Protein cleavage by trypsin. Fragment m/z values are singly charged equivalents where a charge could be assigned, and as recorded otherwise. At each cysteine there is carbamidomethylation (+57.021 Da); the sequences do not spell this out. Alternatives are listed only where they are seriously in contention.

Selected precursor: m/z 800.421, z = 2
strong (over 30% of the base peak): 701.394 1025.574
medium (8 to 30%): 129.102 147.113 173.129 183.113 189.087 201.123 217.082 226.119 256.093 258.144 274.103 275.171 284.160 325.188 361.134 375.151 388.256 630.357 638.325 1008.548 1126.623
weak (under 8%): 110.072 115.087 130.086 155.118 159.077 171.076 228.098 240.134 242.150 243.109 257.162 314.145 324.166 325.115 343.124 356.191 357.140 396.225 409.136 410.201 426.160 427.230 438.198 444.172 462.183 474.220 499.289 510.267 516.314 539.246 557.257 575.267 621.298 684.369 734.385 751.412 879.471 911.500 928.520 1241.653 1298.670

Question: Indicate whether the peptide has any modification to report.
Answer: None.

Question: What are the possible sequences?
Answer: LSTGDTPQVANQLQK (0.99)

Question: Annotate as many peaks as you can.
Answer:
y1	147.113
y2	275.171
y3	388.256
y4	516.314
y5	630.357
y6	701.394
y8	928.520
y9	1025.574
y10	1126.623
y11	1241.653
y12	1298.670
b2	201.123
b5	474.220
b6	575.267
y1-H2O	129.102
y1-NH3	130.086
y2-H2O	257.162
y2-NH3	258.144
y4-NH3	499.289
y6-NH3	684.369
y8-NH3	911.500
y9-NH3	1008.548
b2-H2O	183.113
b3-H2O	284.160
b6-H2O	557.257
a2	173.129
TG internal	159.077
ST-H2O internal	171.076
ST internal	189.087
DT internal	217.082
PQ internal	226.119
QL internal	242.150
NQ internal	243.109
TGD-H2O internal	256.093
TGD internal	274.103
ANQ internal	314.145
PQV internal	325.188
NQL internal	356.191
STGD internal	361.134
TGDT internal	375.151
PQVA internal	396.225
ANQL internal	427.230
PQVAN internal	510.267
PQVANQ internal	638.325